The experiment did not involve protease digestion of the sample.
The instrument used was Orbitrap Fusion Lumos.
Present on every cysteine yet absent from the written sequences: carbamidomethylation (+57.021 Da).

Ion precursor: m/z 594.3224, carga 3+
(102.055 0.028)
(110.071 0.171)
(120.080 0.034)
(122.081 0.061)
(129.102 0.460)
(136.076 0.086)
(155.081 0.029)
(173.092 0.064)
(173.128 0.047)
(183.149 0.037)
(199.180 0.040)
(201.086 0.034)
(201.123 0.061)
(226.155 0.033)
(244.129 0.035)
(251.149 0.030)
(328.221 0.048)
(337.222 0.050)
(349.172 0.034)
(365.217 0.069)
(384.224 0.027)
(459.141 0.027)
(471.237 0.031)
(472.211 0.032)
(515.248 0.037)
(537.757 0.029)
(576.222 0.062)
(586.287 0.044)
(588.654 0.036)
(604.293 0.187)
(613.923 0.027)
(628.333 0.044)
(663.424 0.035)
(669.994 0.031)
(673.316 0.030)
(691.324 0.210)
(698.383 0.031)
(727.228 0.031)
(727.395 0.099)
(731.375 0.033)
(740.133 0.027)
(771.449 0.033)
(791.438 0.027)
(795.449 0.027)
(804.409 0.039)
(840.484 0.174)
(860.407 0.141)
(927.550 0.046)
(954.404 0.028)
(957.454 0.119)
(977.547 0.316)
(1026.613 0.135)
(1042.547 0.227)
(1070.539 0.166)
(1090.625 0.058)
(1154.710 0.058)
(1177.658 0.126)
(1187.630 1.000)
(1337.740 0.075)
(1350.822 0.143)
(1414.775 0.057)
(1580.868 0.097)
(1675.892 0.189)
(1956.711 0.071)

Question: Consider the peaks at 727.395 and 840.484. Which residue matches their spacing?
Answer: The gap equals 113.089 and corresponds to leucine or isoleucine (L/I), which has a residue mass of 113.084.

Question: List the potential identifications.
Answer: AEDKAIVIHISPGTKDS [very strong]

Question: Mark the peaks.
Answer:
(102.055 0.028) [imm E]
(110.071 0.171) [imm H]
(120.080 0.034) [?]
(122.081 0.061) [?]
(129.102 0.460) [?]
(136.076 0.086) [?]
(155.081 0.029) [?]
(173.092 0.064) [a2]
(173.128 0.047) [?]
(183.149 0.037) [?]
(199.180 0.040) [?]
(201.086 0.034) [b2]
(201.123 0.061) [?]
(226.155 0.033) [?]
(244.129 0.035) [?]
(251.149 0.030) [?]
(328.221 0.048) [?]
(337.222 0.050) [?]
(349.172 0.034) [y3]
(365.217 0.069) [?]
(384.224 0.027) [internal-PGTK]
(459.141 0.027) [?]
(471.237 0.031) [y9²⁺]
(472.211 0.032) [?]
(515.248 0.037) [b5]
(537.757 0.029) [?]
(576.222 0.062) [?]
(586.287 0.044) [y6-H2O]
(588.654 0.036) [?]
(604.293 0.187) [y6]
(613.923 0.027) [?]
(628.333 0.044) [b6]
(663.424 0.035) [?]
(669.994 0.031) [?]
(673.316 0.030) [y7-H2O]
(691.324 0.210) [y7]
(698.383 0.031) [?]
(727.228 0.031) [?]
(727.395 0.099) [b7]
(731.375 0.033) [?]
(740.133 0.027) [?]
(771.449 0.033) [?]
(791.438 0.027) [?]
(795.449 0.027) [?]
(804.409 0.039) [y8]
(840.484 0.174) [b8]
(860.407 0.141) [?]
(927.550 0.046) [?]
(954.404 0.028) [?]
(957.454 0.119) [?]
(977.547 0.316) [b9]
(1026.613 0.135) [?]
(1042.547 0.227) [?]
(1070.539 0.166) [?]
(1090.625 0.058) [b10]
(1154.710 0.058) [?]
(1177.658 0.126) [b11]
(1187.630 1.000) [?]
(1337.740 0.075) [y13]
(1350.822 0.143) [?]
(1414.775 0.057) [b14-H2O]
(1580.868 0.097) [y15]
(1675.892 0.189) [b16]
(1956.711 0.071) [?]